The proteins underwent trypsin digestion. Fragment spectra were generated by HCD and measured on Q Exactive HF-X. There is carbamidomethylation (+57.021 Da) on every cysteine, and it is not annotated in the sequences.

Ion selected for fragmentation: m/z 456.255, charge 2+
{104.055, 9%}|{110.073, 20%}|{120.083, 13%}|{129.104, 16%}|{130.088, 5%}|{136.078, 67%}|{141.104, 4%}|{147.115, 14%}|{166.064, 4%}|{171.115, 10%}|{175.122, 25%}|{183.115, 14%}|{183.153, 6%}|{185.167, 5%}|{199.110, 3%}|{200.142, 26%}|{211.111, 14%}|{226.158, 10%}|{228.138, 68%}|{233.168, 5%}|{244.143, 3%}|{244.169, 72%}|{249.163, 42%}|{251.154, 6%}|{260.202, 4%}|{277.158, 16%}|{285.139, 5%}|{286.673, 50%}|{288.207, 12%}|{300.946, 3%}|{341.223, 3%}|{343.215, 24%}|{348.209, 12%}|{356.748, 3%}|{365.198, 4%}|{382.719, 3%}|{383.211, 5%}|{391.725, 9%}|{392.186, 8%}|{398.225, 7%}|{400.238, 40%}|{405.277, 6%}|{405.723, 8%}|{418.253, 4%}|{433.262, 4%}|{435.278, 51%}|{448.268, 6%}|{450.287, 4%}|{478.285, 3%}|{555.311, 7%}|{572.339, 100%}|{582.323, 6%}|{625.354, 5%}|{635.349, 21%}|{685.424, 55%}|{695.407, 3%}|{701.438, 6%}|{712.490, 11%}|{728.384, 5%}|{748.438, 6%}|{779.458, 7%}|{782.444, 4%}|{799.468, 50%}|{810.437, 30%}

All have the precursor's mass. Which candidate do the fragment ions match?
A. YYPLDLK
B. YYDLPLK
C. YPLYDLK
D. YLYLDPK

It's D: YLYLDPK. In terms of matched b and y ions, the counts are 3 for A, 3 for B, 3 for C and 5 for D.

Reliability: 0.95
Identified fragments: 147.115: y1+, 244.169: y2+, 635.349: y5+, 748.438: y6+, 277.158: b2+, 129.104: y1-H2O+, 130.088: y1-NH3+, 226.158: y2-H2O+, 249.163: a2+, 392.186: int(YLD), 136.078: imm Y
Looks chimeric with: INIHFIR (2+, m/z 456.78): 175.122: y1+, 228.138: b2+, 288.207: y2+, 341.223: b3+, 435.278: y3+, 478.285: b4+, 572.339: y4+, 625.354: b5+, 685.424: y5+, 799.468: y6+